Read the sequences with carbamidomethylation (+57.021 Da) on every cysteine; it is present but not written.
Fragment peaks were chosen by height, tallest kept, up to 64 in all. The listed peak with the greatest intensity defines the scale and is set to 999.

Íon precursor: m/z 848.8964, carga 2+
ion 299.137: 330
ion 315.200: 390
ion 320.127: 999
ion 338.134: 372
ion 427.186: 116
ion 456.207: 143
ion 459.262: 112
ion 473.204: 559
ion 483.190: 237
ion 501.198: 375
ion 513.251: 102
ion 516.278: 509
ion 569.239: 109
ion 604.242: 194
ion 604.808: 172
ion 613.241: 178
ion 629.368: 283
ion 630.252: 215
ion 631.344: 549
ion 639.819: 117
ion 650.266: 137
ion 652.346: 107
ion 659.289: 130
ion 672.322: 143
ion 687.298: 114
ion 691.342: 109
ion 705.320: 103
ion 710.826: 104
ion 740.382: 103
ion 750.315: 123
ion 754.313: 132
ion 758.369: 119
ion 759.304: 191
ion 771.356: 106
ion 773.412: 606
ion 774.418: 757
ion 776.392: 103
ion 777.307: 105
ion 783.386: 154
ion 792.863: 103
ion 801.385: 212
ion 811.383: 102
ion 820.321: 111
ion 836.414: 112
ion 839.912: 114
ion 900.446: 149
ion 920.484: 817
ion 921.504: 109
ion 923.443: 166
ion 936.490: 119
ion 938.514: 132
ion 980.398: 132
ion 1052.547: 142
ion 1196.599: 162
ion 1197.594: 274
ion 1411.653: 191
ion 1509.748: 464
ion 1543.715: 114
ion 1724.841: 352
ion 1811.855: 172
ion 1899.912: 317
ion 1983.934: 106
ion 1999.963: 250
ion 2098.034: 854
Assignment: SSYYFEFGSIGGSPAK (99%)
Modifications: none
Formula: C79H109N17O25
Monoisotopic mass: 1695.7781 Da
Mass error: +0.1 ppm
Backbone bonds with an ion: 8 of 15
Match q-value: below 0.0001
Neutral mass: 1695.778 Da
Residues the ladder does not order: S1-Y3, F5-E6, G8-S9, G12-S13, P14-K16
Matched peaks:
ion	m/z
b3-H2O	320.127
y10	920.484
y9	773.412
a4	473.204
y6	516.278
y3	315.200
b4	501.198
b3	338.134
int GGSP	299.137
y7	629.368
b4-H2O	483.190
b5-H2O	630.252
b6-H2O	759.304
y12	1196.599
y5	459.262
b6	777.307

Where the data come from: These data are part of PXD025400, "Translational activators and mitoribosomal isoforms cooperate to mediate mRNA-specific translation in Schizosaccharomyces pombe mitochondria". The sample analysed here came from Schizosaccharomyces pombe 927. Recorded for this sample: material: mitochondria; extract: anti-cMyc immunoprecipitate. The digestion used trypsin. The data come from timsTOF Pro.